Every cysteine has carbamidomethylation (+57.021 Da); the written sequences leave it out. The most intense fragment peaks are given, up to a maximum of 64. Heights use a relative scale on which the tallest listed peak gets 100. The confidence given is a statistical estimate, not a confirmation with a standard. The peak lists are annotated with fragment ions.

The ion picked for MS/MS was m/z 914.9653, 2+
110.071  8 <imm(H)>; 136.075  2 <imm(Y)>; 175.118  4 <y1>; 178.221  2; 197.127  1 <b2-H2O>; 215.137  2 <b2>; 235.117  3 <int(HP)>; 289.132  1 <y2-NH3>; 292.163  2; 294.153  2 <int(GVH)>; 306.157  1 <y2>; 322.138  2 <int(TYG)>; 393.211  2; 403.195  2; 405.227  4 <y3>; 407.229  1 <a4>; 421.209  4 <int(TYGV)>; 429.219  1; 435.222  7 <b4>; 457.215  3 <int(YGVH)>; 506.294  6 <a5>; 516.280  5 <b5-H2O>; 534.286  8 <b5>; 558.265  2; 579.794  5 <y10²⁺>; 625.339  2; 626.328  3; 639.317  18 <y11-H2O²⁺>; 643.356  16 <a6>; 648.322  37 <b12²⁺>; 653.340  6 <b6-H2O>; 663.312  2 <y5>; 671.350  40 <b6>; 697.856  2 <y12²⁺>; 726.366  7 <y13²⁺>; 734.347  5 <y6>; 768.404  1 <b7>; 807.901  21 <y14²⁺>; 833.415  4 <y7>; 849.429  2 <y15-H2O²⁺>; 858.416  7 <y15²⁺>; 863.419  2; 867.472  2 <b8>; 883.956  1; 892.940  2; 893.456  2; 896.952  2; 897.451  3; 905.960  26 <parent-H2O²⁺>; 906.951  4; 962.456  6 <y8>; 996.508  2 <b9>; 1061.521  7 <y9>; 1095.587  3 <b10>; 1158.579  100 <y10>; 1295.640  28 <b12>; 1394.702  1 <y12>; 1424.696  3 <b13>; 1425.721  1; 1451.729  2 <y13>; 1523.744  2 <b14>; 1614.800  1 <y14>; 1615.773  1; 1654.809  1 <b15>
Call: LTYGVHPVEVAEEVMR
Reliability: 99%
Modified residues: none; Molecular formula: C81H129N21O25S; Calculated mass: 1827.9189 Da; Explained intensity: 93%; Bond coverage: 15 of 15; Observed mass: 1827.916 Da; Order taken from the database: none

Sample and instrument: The sample: run type: standard. Ions fragmented via HCD. Source: synthetic peptides.